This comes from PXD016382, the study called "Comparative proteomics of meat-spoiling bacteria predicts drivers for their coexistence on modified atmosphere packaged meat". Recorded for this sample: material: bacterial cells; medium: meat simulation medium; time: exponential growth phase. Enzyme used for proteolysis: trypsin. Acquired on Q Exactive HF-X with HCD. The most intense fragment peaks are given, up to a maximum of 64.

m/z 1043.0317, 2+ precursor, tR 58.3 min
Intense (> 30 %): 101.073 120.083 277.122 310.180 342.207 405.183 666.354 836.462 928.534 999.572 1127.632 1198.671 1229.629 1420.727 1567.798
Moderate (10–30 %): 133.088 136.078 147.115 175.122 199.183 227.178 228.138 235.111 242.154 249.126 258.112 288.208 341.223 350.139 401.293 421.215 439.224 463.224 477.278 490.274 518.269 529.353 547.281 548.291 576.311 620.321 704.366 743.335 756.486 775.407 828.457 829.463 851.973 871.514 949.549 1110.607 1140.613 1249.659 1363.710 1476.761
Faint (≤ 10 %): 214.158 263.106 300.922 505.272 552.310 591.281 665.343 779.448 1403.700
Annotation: 101.073 imm. Q, 120.083 imm. F, 136.078 imm. Y, 147.115 y1+, 249.126 a2+, 277.122 b2+, 310.180 y2+, 341.223 internal-LNI, 405.183 b3+, 421.215 y3-H2O+, 439.224 y3+, 490.274 a4+, 518.269 b4+, 552.310 y4+, 665.343 b5+, 666.354 y5+, 779.448 y6+, 836.462 y7+, 949.549 y8+, 1249.659 y11+, 1363.710 y12+, 1403.700 y13-NH3+, 1420.727 y13+, 1567.798 y14+
Possible peptides:
  FEQLFGNGNELGLNIEYK - 0.99
Modified residues: none; Calculated mass: 2084.0215 Da; Share of listed intensity explained: 43%; Backbone bonds with an ion: 14 of 17; Organism: Carnobacterium divergens; Precursor neutral mass: 2084.049 Da; Stretches of unproven order: F1-E2, G8-E10